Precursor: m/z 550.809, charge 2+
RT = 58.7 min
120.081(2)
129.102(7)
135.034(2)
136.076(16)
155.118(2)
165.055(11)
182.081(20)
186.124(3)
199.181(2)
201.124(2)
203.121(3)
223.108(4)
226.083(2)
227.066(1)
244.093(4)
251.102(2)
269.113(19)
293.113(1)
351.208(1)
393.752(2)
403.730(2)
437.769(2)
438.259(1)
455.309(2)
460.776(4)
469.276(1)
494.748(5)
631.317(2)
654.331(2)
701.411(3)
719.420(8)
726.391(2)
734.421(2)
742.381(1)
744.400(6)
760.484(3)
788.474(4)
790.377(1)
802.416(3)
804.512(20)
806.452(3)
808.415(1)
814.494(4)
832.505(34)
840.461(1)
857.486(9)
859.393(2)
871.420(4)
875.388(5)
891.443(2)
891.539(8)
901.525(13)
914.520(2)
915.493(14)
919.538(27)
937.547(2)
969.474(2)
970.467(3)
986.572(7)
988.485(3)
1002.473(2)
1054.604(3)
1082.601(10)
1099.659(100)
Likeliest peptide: GKLRYTLSY (confident)
Molecular formula: C51H81N13O14; Explained intensity: 44%; Bonds covered: 6 of 8; From protein: Basement membrane-specific heparan sulfate proteoglycan core protein (HSPG2, P98160); Position in protein: 1413-1421; Protein's organism: Homo sapiens
Ions assigned:
120.081(2) (?)
129.102(7) (?)
135.034(2) (?)
136.076(16) (Y immonium)
155.118(2) (?)
165.055(11) (?)
182.081(20) (y1+)
186.124(3) (b2+)
199.181(2) (?)
201.124(2) (?)
203.121(3) (?)
223.108(4) (?)
226.083(2) (?)
227.066(1) (?)
244.093(4) (?)
251.102(2) (y2-H2O+)
269.113(19) (y2+)
293.113(1) (?)
351.208(1) (b6-H2O++)
393.752(2) (?)
403.730(2) (?)
437.769(2) (?)
438.259(1) (?)
455.309(2) (b4+)
460.776(4) (?)
469.276(1) (?)
494.748(5) (?)
631.317(2) (?)
654.331(2) (?)
701.411(3) (b6-H2O+)
719.420(8) (b6+)
726.391(2) (?)
734.421(2) (?)
742.381(1) (?)
744.400(6) (?)
760.484(3) (?)
788.474(4) (?)
790.377(1) (?)
802.416(3) (y6+)
804.512(20) (a7+)
806.452(3) (?)
808.415(1) (?)
814.494(4) (b7-H2O+)
832.505(34) (b7+)
840.461(1) (?)
857.486(9) (?)
859.393(2) (?)
871.420(4) (?)
875.388(5) (?)
891.443(2) (?)
891.539(8) (a8+)
901.525(13) (b8-H2O+)
914.520(2) (?)
915.493(14) (y7+)
919.538(27) (b8+)
937.547(2) (?)
969.474(2) (?)
970.467(3) (?)
986.572(7) (?)
988.485(3) (?)
1002.473(2) (?)
1054.604(3) (?)
1082.601(10) (?)
1099.659(100) (?)

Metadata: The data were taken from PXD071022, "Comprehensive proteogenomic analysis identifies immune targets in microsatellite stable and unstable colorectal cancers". Sample from Homo sapiens. Sample conditions: material: primary tumor tissue (colon); clinical group: colorectal adenocarcinoma; extract: HLA class I peptides (W6/32 immunoprecipitation). Protease: none. Tandem mass spectra were obtained on Orbitrap Ascend.